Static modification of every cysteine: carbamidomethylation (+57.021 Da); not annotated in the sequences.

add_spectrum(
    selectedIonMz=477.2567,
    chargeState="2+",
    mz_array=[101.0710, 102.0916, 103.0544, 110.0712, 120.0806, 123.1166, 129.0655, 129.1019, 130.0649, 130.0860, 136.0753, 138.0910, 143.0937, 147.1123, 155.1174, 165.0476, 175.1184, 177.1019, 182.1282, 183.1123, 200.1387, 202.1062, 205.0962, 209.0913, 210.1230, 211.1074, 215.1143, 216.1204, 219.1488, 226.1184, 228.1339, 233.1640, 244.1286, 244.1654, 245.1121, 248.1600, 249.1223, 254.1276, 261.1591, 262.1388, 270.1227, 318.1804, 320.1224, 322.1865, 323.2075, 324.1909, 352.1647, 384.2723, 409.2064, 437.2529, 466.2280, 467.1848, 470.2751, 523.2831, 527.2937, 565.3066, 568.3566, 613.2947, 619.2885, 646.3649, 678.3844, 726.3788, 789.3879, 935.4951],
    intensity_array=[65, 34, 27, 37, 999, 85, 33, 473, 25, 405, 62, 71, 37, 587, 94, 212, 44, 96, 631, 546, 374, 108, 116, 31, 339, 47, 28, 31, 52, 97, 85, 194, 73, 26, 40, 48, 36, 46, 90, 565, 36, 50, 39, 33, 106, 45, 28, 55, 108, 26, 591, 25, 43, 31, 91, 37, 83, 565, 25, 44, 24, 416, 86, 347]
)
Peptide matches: {"QVIFGFDK": "more likely than not"}
Observed mass: 952.499 Da
Fragment annotation: imm. F at 120.0806; y4 at 466.2280; y1 at 147.1123; y5 at 613.2947; y2 at 262.1388; y1-H2O at 129.1019; y6 at 726.3788; y1-NH3 at 130.0860; a2 at 200.1387; b2-H2O at 210.1230; int(IF-CO) at 233.1640; int(FG) at 205.0962; y3 at 409.2064; b3-H2O at 323.2075; int(FG-CO) at 177.1019; b5-H2O at 527.2937; int(IF) at 261.1591; b7-H2O at 789.3879; b2 at 228.1339; y2-H2O at 244.1286; a1 at 101.0710; int(IFG) at 318.1804; b2-NH3 at 211.1074; b3-NH3 at 324.1909; b4-H2O at 470.2751; y2-NH3 at 245.1121; int(GFD) at 320.1224; int(FGF) at 352.1647

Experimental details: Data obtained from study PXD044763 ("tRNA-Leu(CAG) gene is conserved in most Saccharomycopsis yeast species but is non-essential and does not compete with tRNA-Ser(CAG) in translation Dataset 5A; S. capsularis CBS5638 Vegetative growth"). Species of origin: Saccharomycopsis capsularis. The peptides come from proteins digested with trypsin. The instrument was Q Exactive. Fragments with a clear isotope pattern were recalculated as singly charged ions.